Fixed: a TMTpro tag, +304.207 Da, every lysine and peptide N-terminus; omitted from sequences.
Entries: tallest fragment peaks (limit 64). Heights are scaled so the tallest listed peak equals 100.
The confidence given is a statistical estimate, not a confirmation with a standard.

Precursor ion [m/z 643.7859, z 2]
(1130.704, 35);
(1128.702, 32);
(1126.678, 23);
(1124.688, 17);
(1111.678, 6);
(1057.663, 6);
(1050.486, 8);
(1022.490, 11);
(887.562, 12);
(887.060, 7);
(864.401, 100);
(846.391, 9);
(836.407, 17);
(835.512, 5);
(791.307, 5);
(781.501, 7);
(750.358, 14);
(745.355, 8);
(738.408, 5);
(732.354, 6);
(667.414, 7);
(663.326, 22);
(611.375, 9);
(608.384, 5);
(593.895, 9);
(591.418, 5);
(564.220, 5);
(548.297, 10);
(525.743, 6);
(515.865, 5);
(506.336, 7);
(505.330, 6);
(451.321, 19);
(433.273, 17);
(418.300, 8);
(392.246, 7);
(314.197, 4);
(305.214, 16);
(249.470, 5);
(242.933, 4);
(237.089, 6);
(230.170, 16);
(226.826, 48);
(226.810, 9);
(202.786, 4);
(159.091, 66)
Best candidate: QDDSNWMS
Conf.: 99%
Modifications: only the fixed ones
Calculated monoisotopic mass: 1285.5570 Da
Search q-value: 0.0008
Neutral mass: 1285.557 Da
Residues the ladder does not order: M7-S8
Fragment matches:
m/z 237.09: y2+
m/z 433.27: b1+
m/z 548.30: b2+
m/z 663.33: b3+
m/z 750.36: b4+
m/z 864.40: b5+
m/z 1050.49: b6+
m/z 732.35: b4-H2O+
m/z 846.39: b5-H2O+
m/z 836.41: a5+
m/z 1022.49: a6+
m/z 159.09: immonium W
m/z 305.21: cleaved tag

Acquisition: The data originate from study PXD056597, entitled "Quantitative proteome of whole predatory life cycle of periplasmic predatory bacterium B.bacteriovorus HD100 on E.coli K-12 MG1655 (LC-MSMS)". Species sampled: Bdellovibrio bacteriovorus HD100. Sample details: strain: HD100 and K-12 MG1655; material: cell pellet; genotype: wild type; medium: Ca/HEPES buffer. Digestion: trypsin. Spectra from Orbitrap Fusion Lumos.